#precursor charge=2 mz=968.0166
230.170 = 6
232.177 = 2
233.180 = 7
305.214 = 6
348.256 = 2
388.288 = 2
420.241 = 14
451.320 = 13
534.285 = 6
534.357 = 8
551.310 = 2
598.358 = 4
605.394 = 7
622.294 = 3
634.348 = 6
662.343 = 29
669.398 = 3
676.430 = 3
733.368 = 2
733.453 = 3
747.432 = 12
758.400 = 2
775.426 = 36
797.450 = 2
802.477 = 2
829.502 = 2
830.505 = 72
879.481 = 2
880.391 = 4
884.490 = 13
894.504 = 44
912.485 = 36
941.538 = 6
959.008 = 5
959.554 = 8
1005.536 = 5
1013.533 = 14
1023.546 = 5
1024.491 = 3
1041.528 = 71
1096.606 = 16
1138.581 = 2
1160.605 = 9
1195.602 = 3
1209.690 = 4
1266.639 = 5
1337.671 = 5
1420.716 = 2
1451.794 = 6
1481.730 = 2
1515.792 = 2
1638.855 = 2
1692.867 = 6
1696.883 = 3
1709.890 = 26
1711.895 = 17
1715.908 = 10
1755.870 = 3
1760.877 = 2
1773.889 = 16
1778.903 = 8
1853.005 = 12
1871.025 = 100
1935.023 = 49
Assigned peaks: {"451.320": "y1", "598.358": "y2", "669.398": "y3", "797.450": "y5", "894.504": "y6", "1023.546": "y7", "1160.605": "y8", "1515.792": "y11", "758.400": "y11++", "420.241": "b1", "534.285": "b2", "662.343": "b3", "775.426": "b4", "912.485": "b5", "1041.528": "b6", "1138.581": "b7", "1195.602": "b8", "1266.639": "b9", "1337.671": "b10", "534.357": "y2-CH4SO", "605.394": "y3-CH4SO", "676.430": "y4-CH4SO", "733.453": "y5-CH4SO", "830.505": "y6-CH4SO", "959.554": "y7-CH4SO", "1005.536": "y7-H2O", "1096.606": "y8-CH4SO", "1209.690": "y9-CH4SO", "1451.794": "y11-CH4SO", "1420.716": "b11-CH4SO", "634.348": "a3", "747.432": "a4", "884.490": "a5", "1013.533": "a6", "959.008": "p-H2O++", "1935.023": "p", "305.214": "cleaved tag"}
ID: [TMTpro]-DNQIHEPGAAM[Oxidation]K[TMTpro]
Estimated confidence: 0.99
Modified residues: a TMTpro tag on the N-terminus, oxidation on M11 and a TMTpro tag on K12 | Theoretical neutral mass: 1934.0177 Da | Bond coverage: 11 of 11 | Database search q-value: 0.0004 | From protein: Complement C3 (C3, A0A9F2KVZ1) | Location: 560-571 | Organism: Python bivittatus | Precursor neutral mass: 1934.019 Da | Order not shown by the fragments: none

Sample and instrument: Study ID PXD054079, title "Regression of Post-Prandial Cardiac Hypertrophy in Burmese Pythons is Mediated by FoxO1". Sample source (organism): Python bivittatus. Experimental condition: material: heart ventricle tissue; mixed: pooled feeding timepoints (TMT multiplex). Proteolytic enzyme: trypsin. Data acquired on Q Exactive HF-X. The software merged each recognised isotope cluster into one peak at charge 1.